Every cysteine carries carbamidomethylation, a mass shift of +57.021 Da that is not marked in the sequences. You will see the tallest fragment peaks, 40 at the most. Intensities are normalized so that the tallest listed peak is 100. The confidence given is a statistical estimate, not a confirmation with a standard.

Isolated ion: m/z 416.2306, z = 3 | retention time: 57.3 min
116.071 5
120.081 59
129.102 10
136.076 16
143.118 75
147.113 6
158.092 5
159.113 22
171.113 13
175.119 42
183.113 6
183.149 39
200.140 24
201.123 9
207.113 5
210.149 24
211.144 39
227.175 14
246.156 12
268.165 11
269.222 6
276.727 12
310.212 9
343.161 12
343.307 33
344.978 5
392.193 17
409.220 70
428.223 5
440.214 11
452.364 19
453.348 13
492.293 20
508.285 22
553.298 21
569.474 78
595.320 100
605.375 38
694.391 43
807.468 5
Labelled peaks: 175.119 y1, 246.156 y2, 409.220 y3, 508.285 y4, 595.320 y5, 694.391 y6, 807.468 y7, 171.113 b2, 343.161 b4, 440.214 b5, 553.298 b6, 158.092 y1-NH3, 392.193 y3-NH3, 143.118 a2, 200.140 a3, 183.149 int. PL-CO, 211.144 int. PL, 310.212 int. PLV, 136.076 immonium Y
Possible identities:
- GIGDPLVSVYAR, almost certain
Calculated monoisotopic mass: 1245.6717 Da
Mass error: -1.4 ppm
Matched intensity: 59%
Cleavages seen: 9 of 11
Protein: VPS35 endosomal protein-sorting factor-like (VPS35L, Q7Z3J2)
Residues: 325-336
Organism: Homo sapiens
Precursor neutral mass: 1245.670 Da

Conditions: The sample material stems from Homo sapiens. Digestion: trypsin. The spectra were recorded with HCD fragmentation.